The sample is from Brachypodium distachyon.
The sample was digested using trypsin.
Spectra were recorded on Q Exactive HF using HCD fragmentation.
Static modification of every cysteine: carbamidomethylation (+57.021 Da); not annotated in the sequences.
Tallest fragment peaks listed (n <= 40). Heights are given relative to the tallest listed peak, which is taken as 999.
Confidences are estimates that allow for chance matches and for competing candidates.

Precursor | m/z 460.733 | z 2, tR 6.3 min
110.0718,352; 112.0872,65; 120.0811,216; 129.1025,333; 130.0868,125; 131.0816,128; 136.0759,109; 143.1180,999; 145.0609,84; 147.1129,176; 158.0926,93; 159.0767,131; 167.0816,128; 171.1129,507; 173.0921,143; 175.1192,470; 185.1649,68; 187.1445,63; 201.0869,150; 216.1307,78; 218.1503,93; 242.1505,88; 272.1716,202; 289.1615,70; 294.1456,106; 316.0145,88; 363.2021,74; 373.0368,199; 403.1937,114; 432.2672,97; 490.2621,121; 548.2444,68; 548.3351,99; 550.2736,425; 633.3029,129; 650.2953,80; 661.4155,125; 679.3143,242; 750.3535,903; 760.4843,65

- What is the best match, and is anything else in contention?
  1. AVAEFNGGR: 95%

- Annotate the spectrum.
  112.0872 -> immonium R-NH3 | 120.0811 -> immonium F | 143.1180 -> a2 | 158.0926 -> y1-NH3 | 171.1129 -> b2 | 173.0921 -> int. AE-CO | 175.1192 -> y1 | 201.0869 -> int. AE | 242.1505 -> b3 | 289.1615 -> y3 | 550.2736 -> y5 | 679.3143 -> y6 | 750.3535 -> y7